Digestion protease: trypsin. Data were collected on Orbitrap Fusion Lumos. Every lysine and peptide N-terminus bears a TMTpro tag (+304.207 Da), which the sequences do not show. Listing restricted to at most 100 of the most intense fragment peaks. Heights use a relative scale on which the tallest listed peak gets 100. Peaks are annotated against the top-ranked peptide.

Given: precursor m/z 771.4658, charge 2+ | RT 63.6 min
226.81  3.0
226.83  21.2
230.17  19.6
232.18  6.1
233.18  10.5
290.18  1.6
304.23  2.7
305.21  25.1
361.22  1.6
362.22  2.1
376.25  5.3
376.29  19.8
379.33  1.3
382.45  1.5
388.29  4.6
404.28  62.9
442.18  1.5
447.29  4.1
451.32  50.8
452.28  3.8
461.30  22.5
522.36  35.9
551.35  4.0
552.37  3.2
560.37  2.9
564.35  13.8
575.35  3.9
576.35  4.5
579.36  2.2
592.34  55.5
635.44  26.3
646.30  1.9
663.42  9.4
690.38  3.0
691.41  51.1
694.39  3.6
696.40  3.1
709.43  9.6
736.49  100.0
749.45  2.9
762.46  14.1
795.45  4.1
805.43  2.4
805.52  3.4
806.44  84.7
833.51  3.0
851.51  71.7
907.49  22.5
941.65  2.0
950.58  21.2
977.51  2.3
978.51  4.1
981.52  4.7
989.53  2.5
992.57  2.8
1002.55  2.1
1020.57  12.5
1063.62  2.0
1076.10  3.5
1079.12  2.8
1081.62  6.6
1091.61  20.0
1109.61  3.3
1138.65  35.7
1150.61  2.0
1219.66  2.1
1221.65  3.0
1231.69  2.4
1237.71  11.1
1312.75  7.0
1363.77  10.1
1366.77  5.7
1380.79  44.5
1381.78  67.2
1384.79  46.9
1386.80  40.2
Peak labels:
305.21	tag ion
376.29	a1
404.28	b1
451.32	y1
461.30	b2
522.36	y2
564.35	a3
592.34	b3
635.44	y3
663.42	a4
691.41	b4
736.49	y4
762.46	p-H2O^2
806.44	b5
833.51	y5-H2O
851.51	y5
907.49	b6
950.58	y6
992.57	a7
1002.55	b7-H2O
1020.57	b7
1063.62	y7-H2O
1081.62	y7
1091.61	b8
1138.65	y8
Proposed sequence: VGMVN[Deamidated]TLAK
Estimated probability: 99%
Mass error: +1.7 ppm
Matched intensity: 65%
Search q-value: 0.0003
Protein match: Major outer membrane protein (Bd0427, Q6MQN4)
Position in protein: 234-242
Order not shown by the fragments: none